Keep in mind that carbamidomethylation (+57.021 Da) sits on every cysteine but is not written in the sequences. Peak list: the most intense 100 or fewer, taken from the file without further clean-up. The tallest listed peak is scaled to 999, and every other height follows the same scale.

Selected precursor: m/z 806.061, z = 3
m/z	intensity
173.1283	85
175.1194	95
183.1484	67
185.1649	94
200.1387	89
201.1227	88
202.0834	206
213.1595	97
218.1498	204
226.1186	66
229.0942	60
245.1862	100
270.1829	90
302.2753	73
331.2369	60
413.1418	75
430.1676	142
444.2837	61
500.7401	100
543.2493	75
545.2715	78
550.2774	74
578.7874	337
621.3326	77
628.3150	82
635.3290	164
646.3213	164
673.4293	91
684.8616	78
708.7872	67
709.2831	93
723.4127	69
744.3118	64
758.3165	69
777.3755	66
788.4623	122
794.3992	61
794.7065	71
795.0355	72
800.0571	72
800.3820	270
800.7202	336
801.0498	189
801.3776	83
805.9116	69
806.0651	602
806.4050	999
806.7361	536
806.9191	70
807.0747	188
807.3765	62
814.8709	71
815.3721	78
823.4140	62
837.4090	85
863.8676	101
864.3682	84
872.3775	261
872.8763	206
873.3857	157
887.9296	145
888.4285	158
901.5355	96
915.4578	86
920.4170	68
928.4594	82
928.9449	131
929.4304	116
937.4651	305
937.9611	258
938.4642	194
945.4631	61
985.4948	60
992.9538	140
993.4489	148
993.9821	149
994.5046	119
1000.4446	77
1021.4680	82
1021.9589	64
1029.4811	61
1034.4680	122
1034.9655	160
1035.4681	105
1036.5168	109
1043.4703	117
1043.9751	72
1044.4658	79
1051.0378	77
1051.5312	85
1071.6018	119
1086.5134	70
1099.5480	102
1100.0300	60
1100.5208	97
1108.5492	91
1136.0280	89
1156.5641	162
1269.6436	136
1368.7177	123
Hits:
* SNNNIVTSSFEGQVIDIQTLAK with a calcium ion in place of two protons (+37.947 Da); the site is not settled (0.90)
Taxon: Ectocarpus siliculosus
Neutral mass: 2415.161 Da
Fragment annotation: 200.1387 -> y2-H2O, 201.1227 -> y2-NH3, 202.0834 -> b2, 218.1498 -> y2, 331.2369 -> y3, 413.1418 -> b4-NH3, 430.1676 -> b4, 543.2493 -> b5, 673.4293 -> y6, 788.4623 -> y7, 800.0571 -> parent-H2O³⁺, 800.3820 -> parent-NH3³⁺, 800.7202 -> parent-NH3³⁺ iso1, 801.0498 -> parent-NH3³⁺ iso2, 801.3776 -> parent-NH3³⁺ iso3, 806.0651 -> parent³⁺, 806.4050 -> parent³⁺ iso1, 806.7361 -> parent³⁺ iso2, 807.0747 -> parent³⁺ iso3, 837.4090 -> y15²⁺, 887.9296 -> y16²⁺, 888.4285 -> y16²⁺ iso1, 901.5355 -> y8, 928.4594 -> y17-H2O²⁺, 928.9449 -> y17-NH3²⁺, 937.4651 -> y17²⁺, 937.9611 -> y17²⁺ iso1, 938.4642 -> y17²⁺ iso2, 985.4948 -> y18-NH3²⁺, 1051.0378 -> y19²⁺, 1051.5312 -> y19²⁺ iso1, 1099.5480 -> y20-NH3²⁺, 1156.5641 -> y21-NH3²⁺

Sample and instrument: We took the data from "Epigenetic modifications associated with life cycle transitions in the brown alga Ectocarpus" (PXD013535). Species sampled: Ectocarpus siliculosus. Sample details: strain: Ec32; material: histones from isolated nuclei; extract: acid-extracted histones, SDS-PAGE gel band, protease digest. Protein digestion was performed with trypsin. Setup: Q Exactive HF-X, HCD.